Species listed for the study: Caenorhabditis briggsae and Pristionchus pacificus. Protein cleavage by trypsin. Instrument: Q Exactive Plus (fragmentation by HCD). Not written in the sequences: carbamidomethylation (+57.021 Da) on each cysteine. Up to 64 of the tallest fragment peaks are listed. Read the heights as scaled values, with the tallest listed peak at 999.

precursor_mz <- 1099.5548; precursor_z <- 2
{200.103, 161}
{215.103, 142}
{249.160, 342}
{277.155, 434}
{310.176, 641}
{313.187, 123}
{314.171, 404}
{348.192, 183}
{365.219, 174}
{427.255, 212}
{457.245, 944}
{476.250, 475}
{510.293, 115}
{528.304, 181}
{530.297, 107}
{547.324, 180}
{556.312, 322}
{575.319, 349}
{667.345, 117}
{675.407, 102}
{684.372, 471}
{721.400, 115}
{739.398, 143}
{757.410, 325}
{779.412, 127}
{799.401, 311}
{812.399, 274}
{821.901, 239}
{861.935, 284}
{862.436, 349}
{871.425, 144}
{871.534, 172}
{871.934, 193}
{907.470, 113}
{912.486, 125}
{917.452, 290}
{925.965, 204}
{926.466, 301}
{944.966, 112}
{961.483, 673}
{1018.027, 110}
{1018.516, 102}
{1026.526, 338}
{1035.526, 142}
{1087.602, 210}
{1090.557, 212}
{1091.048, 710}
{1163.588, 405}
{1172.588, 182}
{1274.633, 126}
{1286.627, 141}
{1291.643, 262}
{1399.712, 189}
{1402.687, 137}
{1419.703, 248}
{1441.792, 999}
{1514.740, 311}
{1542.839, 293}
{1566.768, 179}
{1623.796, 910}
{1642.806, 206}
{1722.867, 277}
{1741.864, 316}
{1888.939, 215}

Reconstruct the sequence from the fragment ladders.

A precursor at m/z 1099.5548 with charge 2+ means a neutral mass of 2197.095 Da.

y ions, from the C-terminus, starting at water plus a proton (19.018):
y2 310.176: +291.158 = tentatively K + Y, order unknown
y3 457.245: +147.069 = F
y4 556.312: +99.067 = V
y5 684.372: +128.060 = Q
y6 799.401: +115.029 = D
y7 912.486: +113.085 = L/I
y8 1026.526: +114.040 = N
y9 1163.588: +137.062 = H
y10 1291.643: +128.055 = Q
y11 1419.703: +128.060 = Q
y12 1566.768: +147.065 = F
y13 1623.796: +57.028 = G
y14 1722.867: +99.071 = V
Gap between the last y ion and the whole peptide (MH+): 475.24 = an unassigned stretch

b series, reading in from the N-terminus, initial value a proton (1.007):
b2 277.155: +276.148 = tentatively L/I + Y, order unknown
b3 348.192: +71.037 = A
b4 476.250: +128.058 = Q
b5 575.319: +99.069 = V
b7 779.412: +204.093 = tentatively F + G, order unknown
b8 907.470: +128.058 = Q
b9 1035.526: +128.056 = Q
b10 1172.588: +137.062 = H
b11 1286.627: +114.039 = N
b12 1399.712: +113.085 = L/I
b13 1514.740: +115.028 = D
b14 1642.806: +128.066 = Q
b15 1741.864: +99.058 = V
b16 1888.939: +147.075 = F
What remains between the final b ion and the whole peptide (MH+, less water)? 291.15 = tentatively K + Y, order unknown

Result: [gap 276.148]AQVGFQQHNLDQVF[gap 291.158], incomplete where a mass is shown. Read L as L or I.

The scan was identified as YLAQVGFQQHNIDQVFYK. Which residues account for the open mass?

YL accounts for the 276.148 gap (calc. 276.147).
YK accounts for the 291.158 gap (calc. 291.158).
Whole peptide: calculated 2197.096 Da, measured 2197.095.

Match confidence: near certain
Peak identities:
ion	m/z
y2 +YK	310.18
y3 +F	457.25
y4 +V	556.31
y5 +Q	684.37
y6 +D	799.40
y7 +I	912.49
y8 +N	1026.53
y9 +H	1163.59
y10 +Q	1291.64
y11 +Q	1419.70
y12 +F	1566.77
y13 +G	1623.80
y13^2	812.40
y14 +V	1722.87
y14^2	861.94
y15^2 +Q	925.97
y16^2 +A	961.48
y17^2 +L	1018.03
b2 +YL	277.16
b3 +A	348.19
b4 +Q	476.25
b5 +V	575.32
b7 +GF	779.41
b8 +Q	907.47
b9 +Q	1035.53
b10 +H	1172.59
b11 +N	1286.63
b12 +I	1399.71
b13 +D	1514.74
b14 +Q	1642.81
b14^2	821.90
b15 +V	1741.86
b16 +F	1888.94
b16^2	944.97
y5-NH3	667.35
y11-NH3	1402.69
y15-NH3^2	917.45
b15-H2O^2	862.44
a2	249.16
a5	547.32
parent-H2O^2	1090.56
parent-NH3^2	1091.05
int AQ	200.10
int LAQ	313.19
y15^2 iso1	926.47